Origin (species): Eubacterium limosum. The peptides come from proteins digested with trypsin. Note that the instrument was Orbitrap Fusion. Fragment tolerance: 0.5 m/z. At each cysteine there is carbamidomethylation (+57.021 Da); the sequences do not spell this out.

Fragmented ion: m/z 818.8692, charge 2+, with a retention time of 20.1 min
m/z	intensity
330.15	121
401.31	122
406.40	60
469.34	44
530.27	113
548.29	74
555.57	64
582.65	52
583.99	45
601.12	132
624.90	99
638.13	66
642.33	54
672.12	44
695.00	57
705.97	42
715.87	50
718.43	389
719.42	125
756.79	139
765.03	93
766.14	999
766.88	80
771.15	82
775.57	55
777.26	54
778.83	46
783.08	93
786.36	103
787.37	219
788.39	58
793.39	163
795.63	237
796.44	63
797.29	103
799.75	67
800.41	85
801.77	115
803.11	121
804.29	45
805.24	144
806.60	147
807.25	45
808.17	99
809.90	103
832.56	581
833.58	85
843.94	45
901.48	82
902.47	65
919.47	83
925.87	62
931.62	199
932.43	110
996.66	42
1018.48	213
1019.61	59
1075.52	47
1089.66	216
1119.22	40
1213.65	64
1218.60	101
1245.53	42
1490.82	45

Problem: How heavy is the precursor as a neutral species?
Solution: (m/z − 1.00728) × 2 = 1635.724 Da.

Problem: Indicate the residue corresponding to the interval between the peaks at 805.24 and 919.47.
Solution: Spacing 114.23 -> asparagine (N), residue mass 114.04.

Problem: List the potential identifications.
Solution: EM[+15.9949]AAEASVNPNTMQK (99%)

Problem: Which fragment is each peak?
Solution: 832.56 -> y7 | 718.43 -> y6 | 787.37 -> b8-H2O | 1089.66 -> y10 | 1018.48 -> y9 | 931.62 -> y8 | 805.24 -> b8 | 601.12 -> b6-H2O or y11-H2O^2 | 719.42 -> y6 M+1 | 401.31 -> b4-H2O | 330.15 -> b3-H2O | 530.27 -> b5-H2O | 932.43 -> y8 M+1 | 809.90 -> precursor-H2O^2 | 1218.60 -> y11 | 833.58 -> y7 M+1 | 919.47 -> b9 | 901.48 -> b9-H2O | 548.29 -> b5 | 1213.65 -> b12-H2O | 406.40 -> y3 | 1019.61 -> y9 M+1 | 788.39 -> b8-H2O M+1

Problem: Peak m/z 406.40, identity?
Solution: Assignment for m/z 406.40: y3, i.e. the last 3 residues (MQK), charge 1+.